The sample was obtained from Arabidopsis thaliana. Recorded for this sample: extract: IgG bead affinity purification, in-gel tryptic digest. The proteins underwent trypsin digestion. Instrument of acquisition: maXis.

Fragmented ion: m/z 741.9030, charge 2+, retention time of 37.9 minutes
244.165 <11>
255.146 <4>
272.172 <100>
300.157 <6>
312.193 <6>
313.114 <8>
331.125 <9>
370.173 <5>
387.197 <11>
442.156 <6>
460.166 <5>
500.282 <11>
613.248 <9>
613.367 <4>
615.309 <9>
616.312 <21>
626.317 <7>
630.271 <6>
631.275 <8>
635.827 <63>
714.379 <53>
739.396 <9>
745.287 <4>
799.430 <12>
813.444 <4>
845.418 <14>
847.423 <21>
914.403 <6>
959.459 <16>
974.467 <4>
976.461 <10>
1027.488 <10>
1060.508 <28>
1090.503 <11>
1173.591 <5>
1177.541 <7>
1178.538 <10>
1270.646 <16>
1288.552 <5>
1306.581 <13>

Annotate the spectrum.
[(244.165, "y2+ +PK"), (613.367, "y5+ +QQL"), (799.430, "y7+ +GE"), (959.459, "y8+ +C(+57.02)"), (1060.508, "y9+ +T"), (1173.591, "y10+ +L"), (1270.646, "y11+ +P"), (635.827, "y11++"), (312.193, "internal-PLT")]

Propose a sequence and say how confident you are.
LVPLTC(+57.02)GEQQLPK
Reliability: 0.99

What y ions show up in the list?
y2, y5, y7, y8, y9, y10 and y11.

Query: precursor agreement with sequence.
The computed m/z is 741.9029; the error is therefore +0.2 ppm.